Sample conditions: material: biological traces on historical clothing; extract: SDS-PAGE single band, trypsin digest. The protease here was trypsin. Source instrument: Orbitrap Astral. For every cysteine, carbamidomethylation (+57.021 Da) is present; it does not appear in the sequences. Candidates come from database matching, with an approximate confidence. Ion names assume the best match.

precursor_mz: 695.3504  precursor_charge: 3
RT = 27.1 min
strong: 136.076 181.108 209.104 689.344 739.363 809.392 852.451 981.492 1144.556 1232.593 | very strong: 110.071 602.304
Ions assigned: imm. H (110.071), imm. Y (136.076), a_2 (181.108), b_2 (209.104), y_5 (602.304), precursor-H2O+++ (689.344), y_6 (739.363), b_8-H2O (809.392), y_7 (852.451), y_8 (981.492), y_9 (1144.556), b_11 (1232.593)
Interpretation: HAYSAPLSIYELHPGSWR (90%)
Modifications: none
Chemical formula: C97H138N26O26
Calculated mass: 2083.0276 Da
Matched intensity: 100%
Backbone bonds with an ion: 6 of 17
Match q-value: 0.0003
Neutral mass: 2083.029 Da